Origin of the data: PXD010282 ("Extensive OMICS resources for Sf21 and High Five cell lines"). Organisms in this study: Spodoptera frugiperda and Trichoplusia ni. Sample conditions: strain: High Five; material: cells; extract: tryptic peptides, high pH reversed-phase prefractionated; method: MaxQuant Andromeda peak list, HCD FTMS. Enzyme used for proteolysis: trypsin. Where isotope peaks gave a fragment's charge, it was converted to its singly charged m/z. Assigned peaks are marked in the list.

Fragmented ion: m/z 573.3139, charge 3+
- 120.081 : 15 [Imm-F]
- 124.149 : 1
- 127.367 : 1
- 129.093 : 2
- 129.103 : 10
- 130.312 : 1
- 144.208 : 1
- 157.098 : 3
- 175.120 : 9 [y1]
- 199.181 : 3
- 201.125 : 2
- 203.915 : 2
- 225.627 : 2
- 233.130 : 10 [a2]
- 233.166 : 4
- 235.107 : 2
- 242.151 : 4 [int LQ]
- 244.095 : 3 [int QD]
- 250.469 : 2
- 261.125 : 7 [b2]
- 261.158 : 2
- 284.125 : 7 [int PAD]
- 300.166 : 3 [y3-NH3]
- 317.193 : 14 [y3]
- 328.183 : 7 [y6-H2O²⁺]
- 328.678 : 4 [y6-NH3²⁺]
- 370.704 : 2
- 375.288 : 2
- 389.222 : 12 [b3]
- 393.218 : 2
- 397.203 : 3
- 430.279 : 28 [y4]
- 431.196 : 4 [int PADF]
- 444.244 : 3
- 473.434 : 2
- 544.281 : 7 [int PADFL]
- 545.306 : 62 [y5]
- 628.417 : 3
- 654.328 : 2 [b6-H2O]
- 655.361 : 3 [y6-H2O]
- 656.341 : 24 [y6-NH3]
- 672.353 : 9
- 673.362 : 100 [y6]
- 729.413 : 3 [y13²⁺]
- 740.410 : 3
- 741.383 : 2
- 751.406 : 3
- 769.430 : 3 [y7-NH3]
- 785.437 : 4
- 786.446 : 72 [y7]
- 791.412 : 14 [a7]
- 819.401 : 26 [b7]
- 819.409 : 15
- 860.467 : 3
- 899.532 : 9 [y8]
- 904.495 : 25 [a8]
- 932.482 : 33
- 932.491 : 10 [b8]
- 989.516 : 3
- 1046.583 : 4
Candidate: PYKPADFLLQDIAAR (very high)
Modified residues: none; Precursor error: -0.0 ppm; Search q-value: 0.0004